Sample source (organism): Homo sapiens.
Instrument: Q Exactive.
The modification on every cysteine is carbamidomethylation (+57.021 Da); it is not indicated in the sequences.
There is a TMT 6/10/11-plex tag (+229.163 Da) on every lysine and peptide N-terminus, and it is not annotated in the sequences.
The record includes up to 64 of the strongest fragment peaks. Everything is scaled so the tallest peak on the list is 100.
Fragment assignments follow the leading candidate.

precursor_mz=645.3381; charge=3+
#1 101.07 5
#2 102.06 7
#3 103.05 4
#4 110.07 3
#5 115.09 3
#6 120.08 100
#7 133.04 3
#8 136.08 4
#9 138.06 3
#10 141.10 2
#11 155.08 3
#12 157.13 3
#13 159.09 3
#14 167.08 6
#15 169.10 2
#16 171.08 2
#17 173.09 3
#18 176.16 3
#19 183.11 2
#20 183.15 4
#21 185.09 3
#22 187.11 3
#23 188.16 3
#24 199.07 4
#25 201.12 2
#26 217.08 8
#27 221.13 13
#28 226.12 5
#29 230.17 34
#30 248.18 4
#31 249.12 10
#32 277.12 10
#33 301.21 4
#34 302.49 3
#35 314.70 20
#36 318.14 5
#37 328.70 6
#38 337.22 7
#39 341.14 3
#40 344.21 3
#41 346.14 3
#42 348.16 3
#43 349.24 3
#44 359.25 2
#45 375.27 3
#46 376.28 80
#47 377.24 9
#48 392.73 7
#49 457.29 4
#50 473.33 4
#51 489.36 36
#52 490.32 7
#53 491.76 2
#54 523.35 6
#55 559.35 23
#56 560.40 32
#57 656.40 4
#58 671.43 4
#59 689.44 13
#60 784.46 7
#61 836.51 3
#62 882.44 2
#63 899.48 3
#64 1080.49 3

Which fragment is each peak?
ion	m/z
immonium F	120.08
y_1	376.28
y_2	489.36
whole tag	230.17
y_3	560.40
b_3-98	559.35
internal TF-28	221.13
y_4	689.44
internal FE	277.12
internal TF	249.12
b_1	377.24
internal DT	217.08
b_2	490.32
b_5-98	784.46
immonium E	102.06
immonium Q	101.07
internal PQ	226.12
y_4-18	671.43
internal DT-18	199.07
b_4-98	656.40
y_5	836.51
b_6-98	899.48
internal FEA	348.16
a_1	349.24
internal PQD	341.14
b_7-18	1080.49
b_5	882.44
y_1-17	359.25

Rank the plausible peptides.
FLS[Phospho]PQDTFEALK [high]

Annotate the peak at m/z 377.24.
The peak at m/z 377.24 is b_1: the first residue (F), charge 1+.

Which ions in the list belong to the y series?
y1, y2, y3, y4 and y5.

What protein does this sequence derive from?
RNA-binding protein 12 (RBM12, Q9NTZ6), residues 350 to 361.